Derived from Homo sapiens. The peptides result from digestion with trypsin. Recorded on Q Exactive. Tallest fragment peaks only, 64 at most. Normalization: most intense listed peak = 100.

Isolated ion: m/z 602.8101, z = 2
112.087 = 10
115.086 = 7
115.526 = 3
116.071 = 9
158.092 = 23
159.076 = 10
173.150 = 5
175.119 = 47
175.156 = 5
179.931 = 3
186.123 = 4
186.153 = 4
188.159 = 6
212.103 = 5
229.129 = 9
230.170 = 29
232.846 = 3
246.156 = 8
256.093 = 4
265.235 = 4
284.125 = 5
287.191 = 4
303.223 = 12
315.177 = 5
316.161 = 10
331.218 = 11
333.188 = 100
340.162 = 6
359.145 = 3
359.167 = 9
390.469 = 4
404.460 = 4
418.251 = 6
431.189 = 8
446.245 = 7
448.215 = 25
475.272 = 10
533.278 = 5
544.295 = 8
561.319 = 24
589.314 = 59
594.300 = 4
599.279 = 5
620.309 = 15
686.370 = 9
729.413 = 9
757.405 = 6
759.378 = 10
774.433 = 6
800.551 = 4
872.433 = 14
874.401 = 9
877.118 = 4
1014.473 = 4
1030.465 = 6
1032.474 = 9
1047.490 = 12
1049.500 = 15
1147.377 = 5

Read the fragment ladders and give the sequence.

The precursor ion at m/z 602.8101 carries charge 2+, so its neutral mass is 1203.606 Da.

Start at 19.018 (water plus a proton) and follow the y series from the C-terminus:
y1 175.119: +156.101 = R
y2 246.156: +71.037 = A
y3 333.188: +87.032 = S
y4 448.215: +115.027 = maybe D
y(n) 874.401: +426.186 = a stretch that the mass alone does not identify
From the last y ion to the intact peptide (MH+): 330.21 = T with the terminal +229.16

b series, N-terminal end first, starting from the mass of a proton (1.007):
b1 331.218: +330.211 = T with the terminal +229.16
b2 418.251: +87.033 = S
b3 475.272: +57.021 = G
b4 589.314: +114.042 = N
b5 686.370: +97.056 = P
b6 757.405: +71.035 = A
b7 872.433: +115.028 = maybe D
Taking water and the last b ion from MH+ leaves 314.17 = a stretch that the mass alone does not identify

The steps fix [TMT6plex]-TSGNPA[115.028]SAR, where a mass stands for residues that they leave open.

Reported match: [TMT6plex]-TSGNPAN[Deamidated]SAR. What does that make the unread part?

Gap 115.028 -> N[Deamidated] (115.027)
Calculated mass 1203.605 Da; observed 1203.606 Da.

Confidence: confident, 99%
Fragment annotation: 333.19 [y3] | 589.31 [b4] | 175.12 [y1] | 230.17 [intact tag] | 448.22 [y4] | 561.32 [a4] | 158.09 [y1-NH3] | 872.43 [b7] | 303.22 [a1] | 331.22 [b1] | 475.27 [b3] | 159.08 [int SA] | 316.16 [y3-NH3] | 112.09 [R-NH3 immonium] | 686.37 [b5] | 229.13 [y2-NH3] | 729.41 [a6] | 874.40 [y9] | 431.19 [y4-NH3] | 246.16 [y2] | 418.25 [b2] | 757.41 [b6] | 340.16 [int GNPA] | 284.13 [int PAN[Deamidated]] | 315.18 [y3-H2O] | 212.10 [int NP] | 599.28 [y6-NH3] | 594.30 [precursor-NH3²⁺]